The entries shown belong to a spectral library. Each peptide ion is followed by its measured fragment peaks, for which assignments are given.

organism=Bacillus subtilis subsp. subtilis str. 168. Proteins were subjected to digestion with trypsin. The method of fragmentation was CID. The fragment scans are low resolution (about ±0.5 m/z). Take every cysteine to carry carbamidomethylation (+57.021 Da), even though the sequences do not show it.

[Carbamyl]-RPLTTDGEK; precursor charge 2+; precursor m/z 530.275
200.0 3 b1 | 258.2 1
285.2 1 | 333.2 19 y3
334.2 1 | 384.2 1
408.5 2 | 410.2 1
430.9 3 y8^2+ | 466.3 1
468.5 1 | 469.4 1
471.0 1 | 475.5 1
476.5 1 | 478.2 1
479.3 1 | 482.0 1
484.4 2 | 485.4 2
486.3 1 | 487.4 10
490.6 4 | 491.3 2
493.4 1 | 497.3 1
498.4 2 | 499.5 12
500.4 5 | 503.4 3
506.0 5 | 506.7 3
508.8 100 | 509.9 1
511.4 3 b4 | 512.4 28
513.3 15 | 514.7 3
515.6 2 | 521.1 67 precursor-18^2+
521.9 67 | 546.4 1
549.3 1 | 650.2 1
684.5 6 | 696.3 1
710.5 5 b6-17 | 711.4 1 b6-17 isotope
714.4 1 | 727.4 25 b6
728.4 5 b6 isotope | 767.3 1
784.5 2 b7 | 799.5 2
816.2 1 | 838.3 1
842.5 1 | 860.5 8 y8
861.5 2 y8 isotope | 870.5 3
896.5 3 b8-17 | 897.5 1 b8-17 isotope
912.6 1 | 913.5 10 b8
914.5 3 b8 isotope | 931.5 2
Confidence in the match: 85%